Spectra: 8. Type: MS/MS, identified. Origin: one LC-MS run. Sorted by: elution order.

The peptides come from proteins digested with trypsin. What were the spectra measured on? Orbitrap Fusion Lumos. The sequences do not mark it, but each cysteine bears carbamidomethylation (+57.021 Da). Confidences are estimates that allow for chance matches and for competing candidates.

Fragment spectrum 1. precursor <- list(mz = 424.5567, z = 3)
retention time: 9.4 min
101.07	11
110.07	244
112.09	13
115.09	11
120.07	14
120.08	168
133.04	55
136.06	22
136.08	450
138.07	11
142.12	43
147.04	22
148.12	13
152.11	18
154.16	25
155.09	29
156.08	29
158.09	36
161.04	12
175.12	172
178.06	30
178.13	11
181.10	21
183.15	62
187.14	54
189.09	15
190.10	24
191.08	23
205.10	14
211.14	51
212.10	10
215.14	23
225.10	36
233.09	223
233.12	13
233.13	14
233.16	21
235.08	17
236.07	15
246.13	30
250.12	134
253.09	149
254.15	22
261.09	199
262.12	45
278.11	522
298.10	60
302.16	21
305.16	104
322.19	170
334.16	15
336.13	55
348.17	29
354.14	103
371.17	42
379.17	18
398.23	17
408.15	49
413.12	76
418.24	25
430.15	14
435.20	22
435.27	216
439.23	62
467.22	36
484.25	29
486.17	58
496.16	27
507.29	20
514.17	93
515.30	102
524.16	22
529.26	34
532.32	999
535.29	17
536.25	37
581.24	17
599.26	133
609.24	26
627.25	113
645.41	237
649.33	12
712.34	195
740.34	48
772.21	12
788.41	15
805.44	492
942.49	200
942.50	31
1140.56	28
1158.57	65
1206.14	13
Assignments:
y1 +R	175.12
y2 +F	322.19
y3 +L	435.27
y4 +P	532.32
y5 +L	645.41
y6 +C	805.44
y7 +H	942.50
y8^2 +D	529.26
y9 +T	1158.57
b2 +LT	215.14
b4 +DH	467.22
b5 +C	627.25
b6 +L	740.34
y1-NH3	158.09
y2-NH3	305.16
y3-NH3	418.24
y4-NH3	515.30
y6-NH3	788.41
y9-H2O	1140.56
b5-H2O	609.24
a2	187.14
a4	439.23
a5	599.26
a6	712.34
internal LP-CO	183.15
internal LP	211.14
internal DH-CO	225.10
internal DH	253.09
internal HC	298.10
internal TDH-H2O	336.13
internal TDH	354.14
internal DHC	413.12
internal CLPL	484.25
internal TDHC	514.17
immonium H	110.07
immonium R-NH3	112.09
immonium F	120.08
immonium C(cam)	133.04
Putative peptide: LTDHCLPLFR
Probability: 0.99
Modifications: only the fixed ones; Bond coverage: 9 of 9; Order not shown by the fragments: none

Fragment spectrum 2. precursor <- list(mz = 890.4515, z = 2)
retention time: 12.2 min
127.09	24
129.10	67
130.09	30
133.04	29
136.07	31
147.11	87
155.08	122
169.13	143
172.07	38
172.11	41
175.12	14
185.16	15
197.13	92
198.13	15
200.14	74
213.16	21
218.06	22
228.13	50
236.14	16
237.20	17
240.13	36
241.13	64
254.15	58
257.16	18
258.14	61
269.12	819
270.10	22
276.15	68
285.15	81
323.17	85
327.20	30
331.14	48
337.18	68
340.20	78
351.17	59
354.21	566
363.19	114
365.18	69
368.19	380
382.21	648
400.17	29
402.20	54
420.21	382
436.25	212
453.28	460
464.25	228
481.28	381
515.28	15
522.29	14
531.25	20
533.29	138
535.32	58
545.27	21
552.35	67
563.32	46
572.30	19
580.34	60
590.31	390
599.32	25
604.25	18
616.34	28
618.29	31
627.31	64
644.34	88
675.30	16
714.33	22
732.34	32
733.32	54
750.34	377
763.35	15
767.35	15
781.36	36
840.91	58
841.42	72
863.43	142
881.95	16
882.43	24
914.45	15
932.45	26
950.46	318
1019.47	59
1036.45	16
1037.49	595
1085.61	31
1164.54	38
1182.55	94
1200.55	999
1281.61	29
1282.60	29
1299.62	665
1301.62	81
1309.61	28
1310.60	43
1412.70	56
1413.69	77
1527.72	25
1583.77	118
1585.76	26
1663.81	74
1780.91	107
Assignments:
y1 +K	147.11
y2 +E	276.15
y3 +S	363.19
y4 +G	420.21
y5 +L	533.29
y6 +G	590.31
y7 +C	750.34
y8 +L	863.43
y9 +S	950.46
y10 +S	1037.49
y11 +Y	1200.55
y12 +V	1299.62
y13 +I	1412.70
y15 +GN	1583.77
y16^2 +P	840.91
b2 +VP	197.13
b3 +G	254.15
b4 +N	368.19
b5 +I	481.28
b6 +V	580.34
y1-H2O	129.10
y1-NH3	130.09
y2-H2O	258.14
y4-H2O	402.20
y5-H2O	515.28
y6-H2O	572.30
y7-H2O	732.34
y9-H2O	932.45
y10-H2O	1019.47
y11-H2O	1182.55
y12-H2O	1281.61
y12-NH3	1282.60
y16-NH3	1663.81
b3-H2O	236.14
b4-NH3	351.17
b5-NH3	464.25
b6-NH3	563.32
a2	169.13
a4	340.20
a5	453.28
a6	552.35
internal PG-CO	127.09
internal PG	155.08
internal GN	172.07
internal IV-CO	185.16
internal NI-CO	200.14
internal IV	213.16
internal CG	218.06
internal NI	228.13
internal PGN	269.12
internal GNI	285.15
internal NIV	327.20
internal LCG	331.14
internal PGNI	382.21
internal PGNIVY	644.34
immonium C(cam)	133.04
immonium Y	136.07
y16^2 iso1	841.42
y13 iso1	1413.69
Putative peptide: VPGNIVYSSLCGLGSEK
Probability: 0.99
Modifications: only the fixed ones; Bond coverage: 16 of 16; Order not shown by the fragments: none

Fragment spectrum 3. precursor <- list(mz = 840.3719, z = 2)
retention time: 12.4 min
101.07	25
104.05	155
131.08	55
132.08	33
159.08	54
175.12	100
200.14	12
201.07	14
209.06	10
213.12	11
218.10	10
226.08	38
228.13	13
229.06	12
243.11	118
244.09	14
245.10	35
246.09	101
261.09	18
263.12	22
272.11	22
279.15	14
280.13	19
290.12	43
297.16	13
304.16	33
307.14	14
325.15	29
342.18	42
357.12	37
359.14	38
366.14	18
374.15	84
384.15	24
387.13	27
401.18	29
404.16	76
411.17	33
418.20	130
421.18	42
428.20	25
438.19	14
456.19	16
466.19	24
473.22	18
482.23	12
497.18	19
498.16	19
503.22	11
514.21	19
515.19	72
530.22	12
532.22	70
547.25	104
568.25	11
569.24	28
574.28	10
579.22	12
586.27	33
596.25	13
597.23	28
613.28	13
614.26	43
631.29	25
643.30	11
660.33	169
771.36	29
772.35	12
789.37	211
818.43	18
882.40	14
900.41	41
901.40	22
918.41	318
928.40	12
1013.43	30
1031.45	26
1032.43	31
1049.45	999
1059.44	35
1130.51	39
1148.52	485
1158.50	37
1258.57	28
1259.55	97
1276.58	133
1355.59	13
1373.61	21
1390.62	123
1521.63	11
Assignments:
y1 +R	175.12
y2 +E	304.16
y3 +N	418.20
y4 +E	547.25
y5 +L	660.33
y6 +E	789.37
y7 +E	918.41
y8 +M	1049.45
y9 +V	1148.52
y10 +Q	1276.58
y11 +N	1390.62
b2 +SA	159.08
b3 +M	290.12
b4 +N	404.16
b5 +Q	532.22
b6 +V	631.29
y3-NH3	401.18
y4-NH3	530.22
y5-NH3	643.30
y6-H2O	771.36
y6-NH3	772.35
y7-H2O	900.41
y8-H2O	1031.45
y8-NH3	1032.43
y9-H2O	1130.51
y10-H2O	1258.57
y10-NH3	1259.55
y11-NH3	1373.61
b4-NH3	387.13
b5-H2O	514.21
b5-NH3	515.19
b6-H2O	613.28
b6-NH3	614.26
a2	131.08
internal QV-CO	200.14
internal MN-CO	218.10
internal EN-H2O	226.08
internal QV	228.13
internal NQ	243.11
internal EN	244.09
internal MN	246.09
internal ME	261.09
internal NQV	342.18
internal MNQ	374.15
internal MNQV	473.22
internal MEEL	503.22
immonium Q	101.07
immonium M	104.05
Putative peptide: SAMNQVMEELENER
Probability: 0.99
Modifications: none; Bond coverage: 12 of 13; Order not shown by the fragments: S1-A2

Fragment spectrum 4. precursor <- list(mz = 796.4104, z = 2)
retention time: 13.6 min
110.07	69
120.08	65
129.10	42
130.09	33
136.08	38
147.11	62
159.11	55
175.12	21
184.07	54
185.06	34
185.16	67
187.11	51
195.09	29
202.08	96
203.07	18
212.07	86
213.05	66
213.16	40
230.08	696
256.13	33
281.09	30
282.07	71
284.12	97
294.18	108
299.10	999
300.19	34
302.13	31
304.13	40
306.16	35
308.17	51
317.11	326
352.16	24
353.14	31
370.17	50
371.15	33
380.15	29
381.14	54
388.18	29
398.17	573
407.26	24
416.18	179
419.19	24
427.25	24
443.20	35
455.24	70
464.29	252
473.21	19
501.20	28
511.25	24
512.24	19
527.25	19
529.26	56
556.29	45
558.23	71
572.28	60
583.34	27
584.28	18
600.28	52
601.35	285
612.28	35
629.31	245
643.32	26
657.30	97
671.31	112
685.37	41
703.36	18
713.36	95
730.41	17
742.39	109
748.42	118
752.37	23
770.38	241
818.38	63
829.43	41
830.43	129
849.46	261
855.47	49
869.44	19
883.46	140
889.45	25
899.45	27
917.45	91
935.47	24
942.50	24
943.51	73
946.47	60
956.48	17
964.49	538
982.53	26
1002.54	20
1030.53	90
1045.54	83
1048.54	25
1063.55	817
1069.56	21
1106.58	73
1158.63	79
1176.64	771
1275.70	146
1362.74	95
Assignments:
y1 +K	147.11
y2 +F	294.18
y3 +L	407.26
y4 +G	464.29
y5 +H	601.35
y6 +F	748.42
y7 +T	849.46
y8 +D	964.49
y9 +V	1063.55
y10 +I	1176.64
y11 +V	1275.70
y12 +S	1362.74
b2 +ND	230.08
b3 +S	317.11
b4 +V	416.18
b5 +I	529.26
y1-H2O	129.10
y1-NH3	130.09
y8-H2O	946.47
y9-H2O	1045.54
y10-H2O	1158.63
b2-H2O	212.07
b2-NH3	213.05
b3-H2O	299.10
b4-H2O	398.17
b5-H2O	511.25
b5-NH3	512.24
b11-H2O^2	584.28
a2	202.08
a4	388.18
internal SV-CO	159.11
internal DS-H2O	185.06
internal VI-CO	185.16
internal SV	187.11
internal HG	195.09
internal DS	203.07
internal VI	213.16
internal DSV-H2O	284.12
internal SVI	300.19
internal DSV	302.13
internal HGL	308.17
internal TFHG	443.20
internal FHGL	455.24
immonium H	110.07
immonium F	120.08
Putative peptide: NDSVIVDTFHGLFK
Probability: 0.99
Modifications: none; Bond coverage: 12 of 13; Order not shown by the fragments: N1-D2

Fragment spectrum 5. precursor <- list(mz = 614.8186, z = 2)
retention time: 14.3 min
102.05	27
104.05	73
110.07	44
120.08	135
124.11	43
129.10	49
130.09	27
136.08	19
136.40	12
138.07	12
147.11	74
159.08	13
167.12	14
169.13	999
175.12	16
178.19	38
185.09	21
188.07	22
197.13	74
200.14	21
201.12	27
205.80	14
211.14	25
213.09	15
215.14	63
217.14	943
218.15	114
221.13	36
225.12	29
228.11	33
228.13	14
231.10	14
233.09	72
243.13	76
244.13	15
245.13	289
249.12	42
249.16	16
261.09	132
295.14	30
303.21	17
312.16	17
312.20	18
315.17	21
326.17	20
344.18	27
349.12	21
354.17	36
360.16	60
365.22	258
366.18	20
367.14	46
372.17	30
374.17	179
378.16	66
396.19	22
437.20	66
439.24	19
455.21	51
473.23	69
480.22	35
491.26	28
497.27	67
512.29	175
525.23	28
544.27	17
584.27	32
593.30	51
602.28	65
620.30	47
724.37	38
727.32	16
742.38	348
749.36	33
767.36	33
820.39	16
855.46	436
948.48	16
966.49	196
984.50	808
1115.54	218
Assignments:
y1 +K	147.11
y2 +A	218.15
y3 +F	365.22
y4 +F	512.29
y6 +ET	742.38
y7 +L	855.46
y8 +E	984.50
y9 +M	1115.54
b2 +LM	245.13
b3 +E	374.17
y1-H2O	129.10
y1-NH3	130.09
y2-H2O	200.14
y2-NH3	201.12
y6-H2O	724.37
y8-H2O	966.49
a2	217.14
internal ET-H2O	213.09
internal EL-CO	215.14
internal TF-CO	221.13
internal EL-H2O	225.12
internal ET	231.10
internal ME-CO	233.09
internal EL	243.13
internal TF	249.12
internal ME	261.09
internal FF	295.14
internal LET-H2O	326.17
internal LET	344.18
internal ELE-H2O	354.17
internal ETF-H2O	360.16
internal ELE	372.17
internal ETF	378.16
internal TFF	396.19
internal ETFF	525.23
immonium E	102.05
immonium M	104.05
immonium F	120.08
Putative peptide: LMELETFFAK
Probability: 0.99
Modifications: none; Bond coverage: 8 of 9; Order not shown by the fragments: E5-T6

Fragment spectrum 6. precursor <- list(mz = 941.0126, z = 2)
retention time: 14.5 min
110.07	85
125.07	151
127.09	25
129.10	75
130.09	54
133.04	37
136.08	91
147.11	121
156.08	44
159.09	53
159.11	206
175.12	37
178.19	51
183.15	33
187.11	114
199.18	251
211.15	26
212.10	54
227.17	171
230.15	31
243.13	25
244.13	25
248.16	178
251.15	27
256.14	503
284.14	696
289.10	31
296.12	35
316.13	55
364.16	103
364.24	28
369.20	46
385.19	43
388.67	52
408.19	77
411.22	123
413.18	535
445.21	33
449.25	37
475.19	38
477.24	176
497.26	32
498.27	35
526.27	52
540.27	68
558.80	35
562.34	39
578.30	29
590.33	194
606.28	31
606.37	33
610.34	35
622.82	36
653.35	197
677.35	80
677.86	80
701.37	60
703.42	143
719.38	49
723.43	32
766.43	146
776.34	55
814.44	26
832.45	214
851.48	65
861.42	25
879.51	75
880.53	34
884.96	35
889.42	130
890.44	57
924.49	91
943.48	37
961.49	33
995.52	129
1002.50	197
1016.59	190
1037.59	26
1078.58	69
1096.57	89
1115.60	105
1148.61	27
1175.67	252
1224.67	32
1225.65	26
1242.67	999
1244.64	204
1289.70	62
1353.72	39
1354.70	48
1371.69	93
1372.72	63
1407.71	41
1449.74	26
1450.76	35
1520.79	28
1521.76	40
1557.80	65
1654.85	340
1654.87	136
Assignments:
y1 +K	147.11
y2 +T	248.16
y3 +Y	411.22
y4 +E	540.27
y5 +L	653.35
y6 +I	766.43
y7 +L	879.51
y8 +H	1016.59
y10 +PE	1242.67
y12 +WE	1557.80
y13 +P	1654.85
b2 +IL	227.17
b8	1002.50
b9 +L	1115.60
y1-H2O	129.10
y1-NH3	130.09
y2-H2O	230.15
y10-H2O	1224.67
y10-NH3	1225.65
y11-H2O	1353.72
y11-NH3	1354.70
y11-H2O^2	677.35
a2	199.18
internal PEH	364.16
internal HLI	364.24
internal PWE	413.18
internal PEHL	477.24
internal LPWE	526.27
internal PEHLI	590.33
immonium H	110.07
immonium Y	136.08
immonium W	159.09
Putative peptide: ILPWEPEHLILEYTK
Probability: 0.99
Modifications: none; Bond coverage: 11 of 14; Order not shown by the fragments: W4-E5, P6-E7

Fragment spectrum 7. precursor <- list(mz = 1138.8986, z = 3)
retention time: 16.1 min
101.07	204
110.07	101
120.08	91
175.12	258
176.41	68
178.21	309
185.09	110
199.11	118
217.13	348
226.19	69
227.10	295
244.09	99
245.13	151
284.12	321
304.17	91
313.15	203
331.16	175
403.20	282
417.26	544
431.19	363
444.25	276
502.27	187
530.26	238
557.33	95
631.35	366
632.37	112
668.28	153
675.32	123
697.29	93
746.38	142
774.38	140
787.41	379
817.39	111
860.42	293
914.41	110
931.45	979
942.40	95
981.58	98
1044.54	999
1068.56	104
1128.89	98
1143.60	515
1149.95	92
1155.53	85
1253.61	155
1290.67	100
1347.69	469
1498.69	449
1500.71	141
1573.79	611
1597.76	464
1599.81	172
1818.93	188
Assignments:
y1 +R	175.12
y3 +NK	417.26
y5 +VD	631.35
y6 +D	746.38
y7 +N	860.42
y8 +A	931.45
y9 +I	1044.54
y10 +V	1143.60
y11 +F	1290.67
y12 +G	1347.69
y14 +PE	1573.79
y14^2	787.41
b3 +TTQ	331.16
b4 +L	444.25
b5 +I	557.33
b11	1253.61
b13 +MN	1498.69
b14 +V	1597.76
b2-H2O	185.09
b3-H2O	313.15
internal PE-CO	199.11
internal PE	227.10
internal ML	245.13
internal PEG	284.12
internal GFV	304.17
internal FPEG	431.19
internal PEGFV	530.26
immonium Q	101.07
immonium H	110.07
immonium F	120.08
Putative peptide: TTQLIEMLHADMNVPFPEGFVIANDVDNKR
Probability: 0.99
Modifications: none; Bond coverage: 17 of 29; Order not shown by the fragments: T1-Q3, E6-D11, M12-N13, P15-F16, P17-E18, V26-D27, N28-K29

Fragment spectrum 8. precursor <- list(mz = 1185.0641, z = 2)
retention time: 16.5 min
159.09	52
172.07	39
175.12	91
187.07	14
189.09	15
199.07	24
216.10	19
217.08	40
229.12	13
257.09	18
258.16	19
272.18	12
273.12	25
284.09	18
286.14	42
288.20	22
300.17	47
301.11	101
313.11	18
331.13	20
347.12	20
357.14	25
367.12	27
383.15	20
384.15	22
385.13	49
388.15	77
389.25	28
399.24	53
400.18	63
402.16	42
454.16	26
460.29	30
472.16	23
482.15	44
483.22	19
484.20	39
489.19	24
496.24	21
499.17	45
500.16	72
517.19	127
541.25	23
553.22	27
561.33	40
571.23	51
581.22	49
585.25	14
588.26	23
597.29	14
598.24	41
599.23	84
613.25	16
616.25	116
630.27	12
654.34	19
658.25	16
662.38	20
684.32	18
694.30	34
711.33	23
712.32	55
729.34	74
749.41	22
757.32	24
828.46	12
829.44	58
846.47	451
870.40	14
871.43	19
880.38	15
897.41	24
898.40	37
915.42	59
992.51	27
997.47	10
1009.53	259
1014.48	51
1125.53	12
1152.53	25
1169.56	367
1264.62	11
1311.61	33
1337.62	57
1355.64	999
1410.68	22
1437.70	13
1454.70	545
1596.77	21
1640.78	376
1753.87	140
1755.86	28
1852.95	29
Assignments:
y1 +R	175.12
y2 +L	288.20
y3 +T	389.25
y4 +A	460.29
y5 +T	561.33
y6 +T	662.38
y7 +S	749.41
y8 +P	846.47
y9 +Y	1009.53
y10 +C	1169.56
y11 +W	1355.64
y12 +V	1454.70
y13 +W	1640.78
y14 +L	1753.87
y15 +V	1852.95
b2 +DT	217.08
b3 +N	331.13
b4 +G	388.15
b5 +E	517.19
b6 +V	616.25
b7 +L	729.34
b8 +W	915.42
b9 +V	1014.48
y8-H2O	828.46
y8-NH3	829.44
y9-NH3	992.51
y10-NH3	1152.53
y11-H2O	1337.62
b2-H2O	199.07
b3-H2O	313.11
b5-H2O	499.17
b5-NH3	500.16
b6-H2O	598.24
b6-NH3	599.23
b7-H2O	711.33
b7-NH3	712.32
b8-H2O	897.41
b8-NH3	898.40
a2	189.09
a5	489.19
a6	588.26
internal NG	172.07
internal GE	187.07
internal TN	216.10
internal EV	229.12
internal LW-CO	272.18
internal TNG	273.12
internal LW	300.17
internal NGE	301.11
internal WC	347.12
internal VLW	399.24
internal NGEV	400.18
internal TNGE	402.16
immonium W	159.09
Putative peptide: DTNGEVLWVWCYPSTTATLR
Probability: 0.99
Modifications: only the fixed ones; Bond coverage: 18 of 19; Order not shown by the fragments: D1-T2